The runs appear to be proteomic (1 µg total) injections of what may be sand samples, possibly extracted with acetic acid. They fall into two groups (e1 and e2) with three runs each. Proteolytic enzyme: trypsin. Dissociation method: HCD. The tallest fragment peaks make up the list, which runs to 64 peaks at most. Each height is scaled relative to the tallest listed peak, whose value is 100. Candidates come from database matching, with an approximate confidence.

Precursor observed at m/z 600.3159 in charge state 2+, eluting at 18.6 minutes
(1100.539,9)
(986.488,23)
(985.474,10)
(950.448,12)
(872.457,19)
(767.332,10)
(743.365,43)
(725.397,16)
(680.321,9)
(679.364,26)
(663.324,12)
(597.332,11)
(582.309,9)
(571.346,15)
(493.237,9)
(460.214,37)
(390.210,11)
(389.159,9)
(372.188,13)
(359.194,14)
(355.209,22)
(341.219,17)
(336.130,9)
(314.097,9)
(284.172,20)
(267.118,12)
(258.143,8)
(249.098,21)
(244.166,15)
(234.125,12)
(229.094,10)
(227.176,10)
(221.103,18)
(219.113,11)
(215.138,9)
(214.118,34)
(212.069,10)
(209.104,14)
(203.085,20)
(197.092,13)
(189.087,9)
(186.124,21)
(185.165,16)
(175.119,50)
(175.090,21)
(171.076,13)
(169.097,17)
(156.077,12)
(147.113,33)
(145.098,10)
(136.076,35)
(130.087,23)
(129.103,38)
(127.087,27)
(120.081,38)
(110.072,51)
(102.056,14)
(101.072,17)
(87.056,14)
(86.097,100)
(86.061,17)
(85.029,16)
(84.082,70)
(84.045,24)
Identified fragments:
Imm-E-H2O: 84.045
Imm-K-NH3: 84.082
Imm-L/I: 86.097
Imm-N: 87.056
Imm-Q: 101.072
Imm-E: 102.056
Imm-H: 110.072
Imm-F: 120.081
y(1)-H2O: 129.103
y(1)-NH3: 130.087
y(1): 147.113
a(2): 186.124
b(2)-NH3: 197.092
b(2): 214.118
y(2): 284.172
y(3): 355.209
y(5): 597.332
y(6): 725.397
y(7): 872.457
y(8): 986.488
y(9): 1100.539
Possible sequences:
1) VNNFQEIAHK [near certain]
Molecular formula: C53H82N16O16
Calculated mass: 1198.6095 Da
Share of listed intensity explained: 47%
Precursor neutral mass: 1198.617 Da
Order not fixed by the main ion series: E6-I7